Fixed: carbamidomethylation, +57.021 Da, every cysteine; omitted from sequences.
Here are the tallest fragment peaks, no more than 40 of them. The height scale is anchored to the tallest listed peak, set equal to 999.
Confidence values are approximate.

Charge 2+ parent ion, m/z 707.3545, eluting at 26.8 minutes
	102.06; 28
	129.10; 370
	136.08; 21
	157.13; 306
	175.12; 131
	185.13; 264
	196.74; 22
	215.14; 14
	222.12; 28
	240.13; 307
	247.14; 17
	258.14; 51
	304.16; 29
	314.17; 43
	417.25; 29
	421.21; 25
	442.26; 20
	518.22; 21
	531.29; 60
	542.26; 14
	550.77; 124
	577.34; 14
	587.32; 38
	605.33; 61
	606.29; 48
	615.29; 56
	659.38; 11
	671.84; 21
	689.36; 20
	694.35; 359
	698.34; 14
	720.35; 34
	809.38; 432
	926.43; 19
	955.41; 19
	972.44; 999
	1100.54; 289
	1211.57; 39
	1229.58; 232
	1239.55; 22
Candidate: ALEKYDYNLER
Estimated confidence: 0.99
Mods: none
Formula: C63H96N16O21
Error: +0.6 ppm
Share of listed intensity explained: 88%
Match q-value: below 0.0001
Species: Sordaria macrospora
Precursor neutral mass: 1412.694 Da
Peak assignments:
- 175.12: y1
- 304.16: y2
- 417.25: y3
- 531.29: y4
- 694.35: y5
- 809.38: y6
- 972.44: y7
- 1100.54: y8
- 550.77: y8 2+
- 1229.58: y9
- 615.29: y9 2+
- 671.84: y10 2+
- 185.13: b2
- 314.17: b3
- 442.26: b4
- 605.33: b5
- 720.35: b6
- 955.41: y7-NH3
- 542.26: y8-NH3 2+
- 1211.57: y9-H2O
- 606.29: y9-H2O 2+
- 587.32: b5-H2O
- 157.13: a2
- 577.34: a5
- 698.34: parent-H2O 2+
- 240.13: EK-H2O internal
- 258.14: EK internal
- 421.21: EKY internal
- 102.06: Imm-E
- 136.08: Imm-Y

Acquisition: Sampled organism(s): Sordaria macrospora. Conditions of this sample: strain: R19027 (wild type); genotype: wild type; genome: PRJNA391581; material: mycelium; time: 7 days; medium: BMM liquid medium; method: trypsin digestion, pH 8. Enzyme used for proteolysis: trypsin.